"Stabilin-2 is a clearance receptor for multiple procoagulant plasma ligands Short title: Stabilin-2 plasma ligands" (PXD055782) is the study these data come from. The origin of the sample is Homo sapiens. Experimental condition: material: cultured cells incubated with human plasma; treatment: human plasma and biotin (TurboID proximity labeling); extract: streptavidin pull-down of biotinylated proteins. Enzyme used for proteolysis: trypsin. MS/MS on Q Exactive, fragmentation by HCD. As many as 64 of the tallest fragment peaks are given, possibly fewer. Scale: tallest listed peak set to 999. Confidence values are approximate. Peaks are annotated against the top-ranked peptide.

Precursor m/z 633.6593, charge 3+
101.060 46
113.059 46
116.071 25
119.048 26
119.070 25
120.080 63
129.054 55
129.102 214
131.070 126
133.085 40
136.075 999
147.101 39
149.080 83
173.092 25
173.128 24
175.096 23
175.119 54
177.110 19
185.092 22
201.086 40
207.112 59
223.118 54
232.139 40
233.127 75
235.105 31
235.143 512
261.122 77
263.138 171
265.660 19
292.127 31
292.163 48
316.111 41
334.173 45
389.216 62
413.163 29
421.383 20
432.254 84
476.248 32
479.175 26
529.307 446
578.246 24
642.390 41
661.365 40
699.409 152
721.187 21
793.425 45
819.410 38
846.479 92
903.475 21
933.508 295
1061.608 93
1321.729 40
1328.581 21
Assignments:
* 175.119 = y1
* 232.139 = y2
* 432.254 = y4
* 529.307 = y5
* 642.390 = y6
* 699.409 = y7
* 846.479 = y8
* 933.508 = y9
* 1061.608 = y10
* 1321.729 = y12
* 661.365 = y12 2+
* 263.138 = b2
* 334.173 = b3
* 578.246 = b5
* 235.143 = a2
* 173.092 = int(AE-CO)
* 185.092 = int(PS)
* 201.086 = int(AE)
* 207.112 = int(YA-CO)
* 233.127 = int(PY-CO)
* 235.105 = int(YA)
* 261.122 = int(PY)
* 292.127 = int(SFG)
* 292.163 = int(YK)
* 316.111 = int(AED)
* 389.216 = int(PYK)
* 413.163 = int(AEDP)
* 476.248 = int(PYKS)
* 479.175 = int(YAED)
* 120.080 = Imm-F
* 136.075 = Imm-Y
Rank 1: VYAEDPYKSFGLPSIGR
Match probability: 99%
PTMs: none | Elemental formula: C88H131N21O26 | Intensity explained: 79% | Bond coverage: 12 of 16 | Neutral mass: 1897.956 Da | Stretches of unproven order: V1-Y2, E4-D5, P6-Y7, S14-I15